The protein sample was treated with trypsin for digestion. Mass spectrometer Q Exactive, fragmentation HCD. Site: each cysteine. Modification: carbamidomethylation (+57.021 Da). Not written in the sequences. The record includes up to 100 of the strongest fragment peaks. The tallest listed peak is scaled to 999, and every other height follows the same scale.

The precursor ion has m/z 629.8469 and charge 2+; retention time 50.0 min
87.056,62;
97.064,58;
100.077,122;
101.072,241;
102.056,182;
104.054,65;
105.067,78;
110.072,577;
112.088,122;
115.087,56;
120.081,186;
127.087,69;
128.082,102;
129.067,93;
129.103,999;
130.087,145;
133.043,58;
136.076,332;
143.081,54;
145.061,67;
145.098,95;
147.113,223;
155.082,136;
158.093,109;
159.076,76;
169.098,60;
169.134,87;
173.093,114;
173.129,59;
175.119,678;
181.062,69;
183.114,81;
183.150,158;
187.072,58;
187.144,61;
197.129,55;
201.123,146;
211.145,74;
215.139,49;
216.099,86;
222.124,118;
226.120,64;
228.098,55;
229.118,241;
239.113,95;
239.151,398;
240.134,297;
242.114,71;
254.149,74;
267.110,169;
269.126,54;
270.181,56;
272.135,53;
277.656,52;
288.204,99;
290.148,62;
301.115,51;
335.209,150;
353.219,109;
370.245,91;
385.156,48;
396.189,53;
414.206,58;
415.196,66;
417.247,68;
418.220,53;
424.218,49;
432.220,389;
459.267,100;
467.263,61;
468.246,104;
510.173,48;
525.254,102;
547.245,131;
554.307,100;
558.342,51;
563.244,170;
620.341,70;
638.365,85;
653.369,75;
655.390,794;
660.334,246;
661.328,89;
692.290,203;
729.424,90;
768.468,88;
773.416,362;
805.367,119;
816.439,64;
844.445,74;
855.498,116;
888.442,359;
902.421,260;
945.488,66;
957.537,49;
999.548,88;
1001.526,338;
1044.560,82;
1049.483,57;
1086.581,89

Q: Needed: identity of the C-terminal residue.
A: Residue: arginine (R).

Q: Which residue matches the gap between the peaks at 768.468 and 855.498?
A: The gap amounts to 87.030; the matching residue is serine (S) at residue mass 87.032.

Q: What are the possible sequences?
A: ATSGSSLPVGINR
P(correct): 98%
Other contenders: none close

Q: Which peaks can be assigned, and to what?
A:
175.119 → y1
459.267 → y4
558.342 → y5
655.390 → y6
768.468 → y7
855.498 → y8
999.548 → y10
1086.581 → y11
173.093 → b2
158.093 → y1-NH3
272.135 → y2-NH3
638.365 → y6-NH3
155.082 → b2-H2O
242.114 → b3-H2O
145.098 → a2
87.056 → imm. N
112.088 → imm. R-NH3